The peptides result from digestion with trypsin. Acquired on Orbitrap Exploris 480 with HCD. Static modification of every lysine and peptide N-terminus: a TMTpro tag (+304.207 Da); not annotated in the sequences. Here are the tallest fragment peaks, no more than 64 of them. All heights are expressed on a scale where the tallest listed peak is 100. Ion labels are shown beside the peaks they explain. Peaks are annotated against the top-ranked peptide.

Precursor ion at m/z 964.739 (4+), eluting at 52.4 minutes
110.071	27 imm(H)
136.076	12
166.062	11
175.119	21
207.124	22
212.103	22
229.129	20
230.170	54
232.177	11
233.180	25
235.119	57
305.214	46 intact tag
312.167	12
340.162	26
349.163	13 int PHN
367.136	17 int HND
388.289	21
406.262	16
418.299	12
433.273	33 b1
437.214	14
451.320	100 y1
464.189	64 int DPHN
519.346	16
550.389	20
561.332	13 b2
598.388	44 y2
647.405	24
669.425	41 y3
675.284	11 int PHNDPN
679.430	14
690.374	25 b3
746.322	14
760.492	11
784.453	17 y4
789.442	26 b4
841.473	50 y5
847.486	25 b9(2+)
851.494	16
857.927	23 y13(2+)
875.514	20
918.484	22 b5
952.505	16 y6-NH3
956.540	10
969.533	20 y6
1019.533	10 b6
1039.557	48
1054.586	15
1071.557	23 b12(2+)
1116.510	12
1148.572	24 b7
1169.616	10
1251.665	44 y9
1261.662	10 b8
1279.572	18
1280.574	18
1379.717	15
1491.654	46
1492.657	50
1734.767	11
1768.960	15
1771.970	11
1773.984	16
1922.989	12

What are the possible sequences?
QQEVETELKM[Oxidation]WDPHNDPNAQGDAFK
Certainty: confident

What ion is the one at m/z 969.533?
Peak at m/z 969.533, assigned y6: the last 6 residues (QGDAFK), charge 1+.

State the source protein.
U1 small nuclear ribonucleoprotein 70 kDa (SNRNP70, P08621), residues 79 to 103.

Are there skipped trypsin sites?
The missed-cleavage count is 1, with no cut after K9.